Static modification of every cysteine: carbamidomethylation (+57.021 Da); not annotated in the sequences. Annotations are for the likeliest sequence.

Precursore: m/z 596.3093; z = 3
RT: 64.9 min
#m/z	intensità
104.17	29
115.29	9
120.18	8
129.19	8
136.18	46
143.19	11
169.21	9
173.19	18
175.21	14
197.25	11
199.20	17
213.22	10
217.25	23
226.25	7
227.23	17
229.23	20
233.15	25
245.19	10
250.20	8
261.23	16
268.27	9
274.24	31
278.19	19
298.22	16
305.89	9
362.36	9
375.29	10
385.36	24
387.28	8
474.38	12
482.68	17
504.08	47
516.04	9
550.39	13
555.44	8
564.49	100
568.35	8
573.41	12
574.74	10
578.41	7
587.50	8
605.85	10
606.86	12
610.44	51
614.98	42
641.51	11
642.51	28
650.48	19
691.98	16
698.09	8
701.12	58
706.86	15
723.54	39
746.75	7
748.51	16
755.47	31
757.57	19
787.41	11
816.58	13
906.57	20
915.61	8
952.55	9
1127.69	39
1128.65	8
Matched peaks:
175.21,y1
385.36,y3
610.44,y5
305.89,y5++
723.54,y6
362.36,y6++
952.55,y8
550.39,y9++
606.86,y10++
642.51,y11++
706.86,y12++
755.47,y13++
278.19,b2
375.29,b3
698.09,y12-H2O++
261.23,b2-NH3
250.20,a2
504.08,y13+++ or b4
136.18,immonium Y
Shortlist:
  YNPEALM(ox)NDLPKPLR (very strong)
PTMs: oxidation on M7; Molecular formula: C79H127N21O24S; Intensity explained: 34%; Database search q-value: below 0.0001; Residues whose order the peaks leave open: Y1-N2, N8-D9, P11-K12, P13-L14

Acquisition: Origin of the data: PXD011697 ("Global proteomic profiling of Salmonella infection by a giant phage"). The specimen is from Salmonella phage SPN3US. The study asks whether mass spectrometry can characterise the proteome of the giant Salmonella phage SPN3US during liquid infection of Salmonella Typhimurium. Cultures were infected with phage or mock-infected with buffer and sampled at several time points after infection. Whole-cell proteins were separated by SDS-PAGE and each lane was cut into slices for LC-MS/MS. Recorded for this sample: material: cells; medium: M9CA medium with glucose. Proteins were subjected to digestion with trypsin. Which instrument? Orbitrap Fusion Lumos. The fragment scans are low resolution (about ±0.5 m/z).